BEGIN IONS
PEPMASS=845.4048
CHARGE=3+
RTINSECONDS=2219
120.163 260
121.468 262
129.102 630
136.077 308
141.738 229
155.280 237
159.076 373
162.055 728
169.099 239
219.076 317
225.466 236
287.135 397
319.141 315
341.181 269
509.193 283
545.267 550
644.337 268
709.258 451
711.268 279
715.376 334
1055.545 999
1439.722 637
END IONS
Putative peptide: TGQSEGSTTVM(ox)PSSIPDKAVGPSER, 90%
Modified residues: oxidation on M11
Chemical formula: C103H172N30O42S
Mass error: -1.6 ppm
Bonds covered: 6 of 24
Protein match: Uncharacterized protein (AFUA_3G09990, Q4WXM1)
Order not fixed by the main ion series: T1-G2, S4-I15, P16-K18, G21-R25
Annotation:
545.267 y5
644.337 y6
715.376 y7
1055.545 y10
159.076 b2
287.135 b3
341.181 internal PDK

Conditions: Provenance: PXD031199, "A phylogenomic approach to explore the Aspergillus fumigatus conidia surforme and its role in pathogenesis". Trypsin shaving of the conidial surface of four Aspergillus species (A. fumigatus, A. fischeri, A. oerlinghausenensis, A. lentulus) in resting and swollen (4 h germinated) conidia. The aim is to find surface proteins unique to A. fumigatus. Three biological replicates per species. Recorded for this sample: material: conidial surface peptides (trypsin shaving); medium: potato dextrose agar. The digesting enzyme was trypsin. Instrument used: Q Exactive HF.